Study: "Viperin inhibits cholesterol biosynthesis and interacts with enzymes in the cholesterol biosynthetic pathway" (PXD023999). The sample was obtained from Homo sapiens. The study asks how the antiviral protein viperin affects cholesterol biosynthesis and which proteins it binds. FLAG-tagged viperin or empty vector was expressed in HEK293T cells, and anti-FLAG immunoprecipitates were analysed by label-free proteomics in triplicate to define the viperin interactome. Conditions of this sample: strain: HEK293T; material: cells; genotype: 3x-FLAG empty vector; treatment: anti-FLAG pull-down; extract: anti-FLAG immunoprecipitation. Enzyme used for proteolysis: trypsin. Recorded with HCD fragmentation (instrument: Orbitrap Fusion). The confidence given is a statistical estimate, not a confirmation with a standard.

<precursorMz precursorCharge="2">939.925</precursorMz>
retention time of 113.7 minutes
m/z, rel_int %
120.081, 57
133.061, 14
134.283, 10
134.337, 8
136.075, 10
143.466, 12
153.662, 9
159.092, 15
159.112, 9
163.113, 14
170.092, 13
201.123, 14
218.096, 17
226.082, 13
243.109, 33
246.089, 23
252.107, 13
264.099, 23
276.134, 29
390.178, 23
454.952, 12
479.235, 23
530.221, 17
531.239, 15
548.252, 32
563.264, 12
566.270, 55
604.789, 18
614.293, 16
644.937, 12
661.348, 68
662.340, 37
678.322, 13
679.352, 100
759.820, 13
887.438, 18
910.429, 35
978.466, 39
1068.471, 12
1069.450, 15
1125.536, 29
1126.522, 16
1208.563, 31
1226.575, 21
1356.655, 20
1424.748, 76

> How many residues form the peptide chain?
Peptide length = 16 residues.

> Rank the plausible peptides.
NLNHSLPSDFTFQNMN (0.99)

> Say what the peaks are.
ion	m/z
b6	679.35
b6-H2O	661.35
Imm-F	120.08
b5	566.27
b9	978.47
int(QN)	243.11
b5-H2O	548.25
b11-H2O	1208.56
int(FQ)	276.13
b10	1125.54
int(FQN)	390.18
b4	479.24
y2-H2O	246.09
y2	264.10
b11	1226.58
b11-H2O(2+)	604.79
y1	133.06
int(SL)	201.12
b12-H2O(2+)	678.32
int(NH)	252.11
b10(2+)	563.26